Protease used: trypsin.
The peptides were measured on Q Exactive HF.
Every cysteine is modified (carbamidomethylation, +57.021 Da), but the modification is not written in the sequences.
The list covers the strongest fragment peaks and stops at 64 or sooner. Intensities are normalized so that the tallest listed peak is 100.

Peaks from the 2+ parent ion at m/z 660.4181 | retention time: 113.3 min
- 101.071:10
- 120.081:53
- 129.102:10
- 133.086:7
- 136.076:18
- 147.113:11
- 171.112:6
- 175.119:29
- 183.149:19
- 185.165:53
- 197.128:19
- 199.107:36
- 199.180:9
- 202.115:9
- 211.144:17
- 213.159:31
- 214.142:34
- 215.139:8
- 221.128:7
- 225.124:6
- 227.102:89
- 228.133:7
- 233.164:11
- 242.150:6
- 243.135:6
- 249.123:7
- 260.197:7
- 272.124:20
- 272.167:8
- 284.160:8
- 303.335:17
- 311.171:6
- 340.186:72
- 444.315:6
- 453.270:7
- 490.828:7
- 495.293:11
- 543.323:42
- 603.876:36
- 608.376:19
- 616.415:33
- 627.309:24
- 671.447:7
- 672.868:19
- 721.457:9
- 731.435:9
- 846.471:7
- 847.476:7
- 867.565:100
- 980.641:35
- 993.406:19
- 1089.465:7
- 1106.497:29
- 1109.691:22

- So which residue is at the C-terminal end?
  Lysine [K].

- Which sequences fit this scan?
  IPELPVNLALLK - firm

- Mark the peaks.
    867.565 y8
  340.186 b3
  603.876 y11^2+
  980.641 y9
  1109.691 y10
  608.376 PVNLAL internal
  183.149 a2
  211.144 b2
  495.293 PVNLA internal
  147.113 y1
  129.102 y1-H2O
  671.447 y6
  453.270 b4
  260.197 y2
  490.828 y9^2+
  311.171 PVN internal
  444.315 y4

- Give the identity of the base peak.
  That peak, m/z 867.565, is y8: the last 8 residues (PVNLALLK), charge 1+.

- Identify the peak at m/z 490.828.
  The signal at m/z 490.828 corresponds to y9^2+, namely the last 9 residues (LPVNLALLK), charge 2+.

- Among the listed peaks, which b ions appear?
  b2, b3 and b4.

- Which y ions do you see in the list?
  y1, y2, y4, y6, y8, y9, y10 and y11.